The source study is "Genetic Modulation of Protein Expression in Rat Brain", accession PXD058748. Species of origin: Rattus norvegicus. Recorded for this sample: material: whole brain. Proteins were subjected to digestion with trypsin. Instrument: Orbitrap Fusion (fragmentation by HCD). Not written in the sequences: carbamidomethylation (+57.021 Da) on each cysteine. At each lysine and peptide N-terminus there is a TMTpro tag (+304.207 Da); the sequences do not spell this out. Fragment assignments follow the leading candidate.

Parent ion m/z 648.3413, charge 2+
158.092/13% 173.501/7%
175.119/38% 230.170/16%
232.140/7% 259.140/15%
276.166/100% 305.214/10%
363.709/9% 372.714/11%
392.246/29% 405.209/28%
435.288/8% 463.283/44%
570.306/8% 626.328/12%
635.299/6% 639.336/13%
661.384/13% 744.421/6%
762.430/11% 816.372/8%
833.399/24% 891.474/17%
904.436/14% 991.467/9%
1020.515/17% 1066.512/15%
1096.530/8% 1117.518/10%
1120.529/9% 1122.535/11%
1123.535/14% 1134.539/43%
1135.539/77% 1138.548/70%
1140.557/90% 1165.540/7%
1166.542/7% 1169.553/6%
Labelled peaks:
| m/z | ion |
|---|---|
| 158.09 | y1-NH3+ |
| 175.12 | y1+ |
| 259.14 | y2-NH3+ |
| 276.17 | y2+ |
| 305.21 | cleaved tag |
| 392.25 | b1+ |
| 405.21 | y3+ |
| 435.29 | a2+ |
| 463.28 | b2+ |
| 635.30 | y5+ |
| 639.34 | p-H2O++ |
| 661.38 | b4+ |
| 744.42 | b5-H2O+ |
| 762.43 | b5+ |
| 816.37 | y7-NH3+ |
| 833.40 | y7+ |
| 891.47 | b6+ |
| 904.44 | y8+ |
| 1020.52 | b7+ |
Ranking:
1. SAPTTEETR - 99%
Modifications: only the fixed ones | Share of listed intensity explained: 48% | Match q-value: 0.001 | Measured neutral mass: 1294.668 Da